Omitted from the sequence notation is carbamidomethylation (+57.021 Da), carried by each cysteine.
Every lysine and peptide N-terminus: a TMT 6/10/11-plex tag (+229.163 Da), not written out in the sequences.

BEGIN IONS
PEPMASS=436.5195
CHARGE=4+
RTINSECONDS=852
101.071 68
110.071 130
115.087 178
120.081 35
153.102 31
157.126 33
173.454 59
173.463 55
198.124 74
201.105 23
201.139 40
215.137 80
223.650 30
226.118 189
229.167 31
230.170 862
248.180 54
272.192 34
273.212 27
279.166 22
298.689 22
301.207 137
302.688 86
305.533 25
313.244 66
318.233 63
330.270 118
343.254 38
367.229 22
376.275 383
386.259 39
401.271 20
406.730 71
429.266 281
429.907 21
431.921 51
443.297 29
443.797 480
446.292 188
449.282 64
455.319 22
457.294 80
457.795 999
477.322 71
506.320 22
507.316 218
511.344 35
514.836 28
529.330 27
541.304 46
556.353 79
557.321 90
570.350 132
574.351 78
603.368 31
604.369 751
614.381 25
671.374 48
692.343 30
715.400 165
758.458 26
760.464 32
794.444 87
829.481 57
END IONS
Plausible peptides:
  AQQKPQPMK: 99%
Modifications: only the fixed ones
Elemental formula: C69[13C]12H138N17[15N]3O19S
Calculated monoisotopic mass: 1742.0481 Da
Precursor mass error: +0.4 ppm
Explained intensity: 64%
Bonds covered: 8 of 8
Taxon: Homo sapiens
Order taken from the database: none
Annotated peaks: {"y1": 376.28, "y2": 507.32, "y3": 604.37, "y3++": 302.69, "y5": 829.48, "b1": 301.21, "b2": 429.27, "b3": 557.32, "b4++": 457.80, "b5++": 506.32, "b6++": 570.35, "y4-NH3": 715.40, "y5-NH3++": 406.73, "b4-NH3++": 449.28, "a1": 273.21, "a2": 401.27, "a3": 529.33, "internal-PQ-CO": 198.12, "internal-PQ": 226.12, "internal-KP": 455.32, "internal-QQK": 614.38, "imm Q": 101.07, "whole tag": 230.17}

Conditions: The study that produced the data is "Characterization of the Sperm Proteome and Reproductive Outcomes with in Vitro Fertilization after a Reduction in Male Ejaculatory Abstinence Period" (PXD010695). Organism(s): Homo sapiens. Experimental condition: material: sperm from semen; clinical group: normal. Digestion of the proteins employed trypsin. Fragmentation was carried out by HCD, with Orbitrap Fusion as the instrument.